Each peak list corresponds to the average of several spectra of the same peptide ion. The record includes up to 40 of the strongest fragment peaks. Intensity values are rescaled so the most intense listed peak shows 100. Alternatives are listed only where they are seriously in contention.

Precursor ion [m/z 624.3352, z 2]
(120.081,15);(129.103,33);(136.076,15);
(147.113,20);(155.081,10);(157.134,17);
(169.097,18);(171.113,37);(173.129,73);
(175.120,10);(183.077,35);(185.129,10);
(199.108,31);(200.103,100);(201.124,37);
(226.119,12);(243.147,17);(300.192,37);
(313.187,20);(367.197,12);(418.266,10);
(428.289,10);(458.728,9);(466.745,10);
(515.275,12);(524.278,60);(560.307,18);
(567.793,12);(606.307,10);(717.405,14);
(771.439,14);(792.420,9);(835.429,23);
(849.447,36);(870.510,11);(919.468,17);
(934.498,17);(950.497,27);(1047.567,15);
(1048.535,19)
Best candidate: ISPTGSYNKPAL (confident)
Modifications: none | Elemental formula: C56H90N14O18 | Theoretical neutral mass: 1246.6558 Da | Residues the ladder does not order: S6-N8, P10-L12
Annotated peaks:
(120.081,15) = ?;(129.103,33) = ?;(136.076,15) = immonium Y;
(147.113,20) = ?;(155.081,10) = ?;(157.134,17) = ?;
(169.097,18) = ?;(171.113,37) = ?;(173.129,73) = a(2);
(175.120,10) = ?;(183.077,35) = ?;(185.129,10) = y(2)-H2O;
(199.108,31) = ?;(200.103,100) = ?;(201.124,37) = b(2);
(226.119,12) = ?;(243.147,17) = ?;(300.192,37) = y(3);
(313.187,20) = ?;(367.197,12) = ?;(418.266,10) = ?;
(428.289,10) = y(4);(458.728,9) = ?;(466.745,10) = y(9)-H2O++;
(515.275,12) = y(10)-H2O++;(524.278,60) = y(10)++;(560.307,18) = ?;
(567.793,12) = y(11)++;(606.307,10) = ?;(717.405,14) = ?;
(771.439,14) = ?;(792.420,9) = y(7);(835.429,23) = ?;
(849.447,36) = y(8);(870.510,11) = ?;(919.468,17) = ?;
(934.498,17) = ?;(950.497,27) = y(9);(1047.567,15) = ?;
(1048.535,19) = ?

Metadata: Sample species: Escherichia coli. Fragmentation | HCD.